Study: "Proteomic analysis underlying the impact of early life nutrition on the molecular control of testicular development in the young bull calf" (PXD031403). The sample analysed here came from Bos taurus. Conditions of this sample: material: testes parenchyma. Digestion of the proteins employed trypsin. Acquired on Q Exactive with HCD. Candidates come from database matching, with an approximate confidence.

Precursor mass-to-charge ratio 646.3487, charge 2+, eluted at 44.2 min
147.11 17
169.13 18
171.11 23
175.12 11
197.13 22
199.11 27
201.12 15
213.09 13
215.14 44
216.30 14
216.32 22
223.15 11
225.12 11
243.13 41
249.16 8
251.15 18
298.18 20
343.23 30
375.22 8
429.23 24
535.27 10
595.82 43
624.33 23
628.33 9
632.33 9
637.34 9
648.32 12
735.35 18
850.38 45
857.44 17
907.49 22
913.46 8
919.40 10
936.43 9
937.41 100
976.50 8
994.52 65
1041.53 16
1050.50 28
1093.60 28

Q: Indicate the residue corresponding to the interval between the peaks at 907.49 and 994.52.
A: They sit 87.03 apart, and that matches serine (S) (residue mass 87.03).

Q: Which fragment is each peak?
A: 147.11 -> y1 +K | 343.23 -> y3 +PV | 907.49 -> y8 | 994.52 -> y9 +S | 1093.60 -> y10 +V | 595.82 -> y11^2 +P | 199.11 -> b2 +TP | 298.18 -> b3 +V | 976.50 -> y9-H2O | 171.11 -> a2 | 637.34 -> p-H2O^2

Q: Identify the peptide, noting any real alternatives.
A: TPVSSQTFTPVK [confident]

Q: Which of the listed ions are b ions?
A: b2 and b3.

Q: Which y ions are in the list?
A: y1, y3, y8, y9, y10 and y11.

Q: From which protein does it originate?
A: MORC family CW-type zinc finger 3 (MORC3, A0ABI0NXW8), residues 495 to 506.

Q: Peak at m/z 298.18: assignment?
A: m/z: 298.18 | Ion: b3 | Description: the first 3 residues (TPV), charge 1+